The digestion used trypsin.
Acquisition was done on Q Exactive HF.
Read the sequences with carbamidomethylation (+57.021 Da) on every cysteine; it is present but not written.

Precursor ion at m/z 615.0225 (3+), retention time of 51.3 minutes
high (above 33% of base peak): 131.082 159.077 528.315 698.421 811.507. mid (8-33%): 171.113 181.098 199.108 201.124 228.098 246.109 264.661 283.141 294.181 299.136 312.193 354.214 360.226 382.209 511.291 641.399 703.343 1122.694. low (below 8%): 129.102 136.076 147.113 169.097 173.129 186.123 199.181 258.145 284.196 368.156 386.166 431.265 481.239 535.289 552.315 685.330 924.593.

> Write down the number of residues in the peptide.
Length: 19 residues.

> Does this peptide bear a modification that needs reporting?
None to report.

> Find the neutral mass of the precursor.
Subtract 1.00728 from the m/z and multiply the result by 3: 1842.046 Da.

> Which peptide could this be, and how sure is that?
SASASIGFPTILGLPANVK, probability 99%

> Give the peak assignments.
y5+ = 528.315, y7+ = 698.421, a2+ = 131.082, b2+ = 159.077, y8+ = 811.507, internal PAN = 283.141, b3-H2O+ = 228.098, internal PANV = 382.209, internal PT-H2O = 181.098, b3+ = 246.109, internal PT = 199.108, internal IG = 171.113, b4-H2O+ = 299.136, y3+ = 360.226, y6+ = 641.399, y5++ = 264.661, b8-H2O+ = 703.343, internal PTI-H2O = 294.181, y5-NH3+ = 511.291, y11+ = 1122.694, internal PTI = 312.193, internal SI = 201.124, internal PA = 169.097, internal ILG = 284.196, y9+ = 924.593, y1-H2O+ = 129.102, y4+ = 431.265, y1+ = 147.113, internal SI-CO = 173.129, b5-H2O+ = 386.166, internal SIG = 258.145

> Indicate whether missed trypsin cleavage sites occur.
It has none.

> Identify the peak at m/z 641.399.
The peak at m/z 641.399 comes from y6+, that is, the last 6 residues (LPANVK), charge 1+.

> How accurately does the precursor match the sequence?
m/z (calc) = 615.0156; error = +11.1 ppm.

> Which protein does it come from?
Vitellogenin A (VgA, A0A1L5LBJ0, Locusta migratoria), residues 416 to 434.